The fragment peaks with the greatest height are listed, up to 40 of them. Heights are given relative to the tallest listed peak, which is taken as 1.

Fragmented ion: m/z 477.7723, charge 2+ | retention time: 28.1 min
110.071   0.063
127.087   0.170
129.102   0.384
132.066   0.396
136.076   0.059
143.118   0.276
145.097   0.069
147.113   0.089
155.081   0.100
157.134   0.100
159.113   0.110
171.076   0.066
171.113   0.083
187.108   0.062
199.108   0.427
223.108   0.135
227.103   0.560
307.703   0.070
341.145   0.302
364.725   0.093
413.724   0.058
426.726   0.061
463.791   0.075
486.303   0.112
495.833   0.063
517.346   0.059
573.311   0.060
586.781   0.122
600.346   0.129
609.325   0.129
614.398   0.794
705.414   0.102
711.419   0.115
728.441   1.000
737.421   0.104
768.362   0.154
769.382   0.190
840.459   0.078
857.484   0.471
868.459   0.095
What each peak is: 147.113 = y1+ +K, 517.346 = y4+ +TIR, 614.398 = y5+ +P, 307.703 = y5++, 728.441 = y6+ +N, 364.725 = y6++, 857.484 = y7+ +E, 227.103 = b2+ +PE, 341.145 = b3+ +N, 129.102 = y1-H2O+, 711.419 = y6-NH3+, 840.459 = y7-NH3+, 199.108 = a2+
Putative peptide: PENPTIRK
Estimated confidence: 99%
Chemical formula: C41H71N13O13 | Theoretical neutral mass: 953.5294 Da | Mass error: +0.6 ppm | Explained intensity: 59% | Protein: DnaJ homolog subfamily C member 13 (DNAJC13, O75165) | Protein positions: 1600-1607 | Precursor neutral mass: 953.530 Da

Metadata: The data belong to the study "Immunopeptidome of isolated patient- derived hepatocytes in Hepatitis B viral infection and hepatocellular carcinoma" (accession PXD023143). The analysed material came from Homo sapiens. Sample conditions: extract: HLA-I bound peptides (immunoprecipitation). No protease digestion was performed before the peptides were measured. Spectra from Orbitrap Fusion Lumos, fragmentation method HCD.